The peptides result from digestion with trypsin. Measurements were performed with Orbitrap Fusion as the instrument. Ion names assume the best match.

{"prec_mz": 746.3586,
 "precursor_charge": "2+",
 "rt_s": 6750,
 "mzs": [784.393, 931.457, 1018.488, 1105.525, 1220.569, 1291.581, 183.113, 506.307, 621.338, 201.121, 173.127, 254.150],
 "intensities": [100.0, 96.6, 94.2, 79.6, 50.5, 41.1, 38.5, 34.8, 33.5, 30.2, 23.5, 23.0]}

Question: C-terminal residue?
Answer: Arginine (R)

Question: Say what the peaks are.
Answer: y4 (506.307); y5 +D (621.338); y6 +Y (784.393); y7 +F (931.457); y8 +S (1018.488); y9 +S (1105.525); y10 +D (1220.569); y11 +A (1291.581); b2 +LS (201.121); b2-H2O (183.113); b3-H2O (254.150); a2 (173.127)

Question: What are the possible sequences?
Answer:
1. LSADSSFYDIAFR (0.99)

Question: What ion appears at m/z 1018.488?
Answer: m/z 1018.488 is due to y8, that is, the last 8 residues (SFYDIAFR), charge 1+.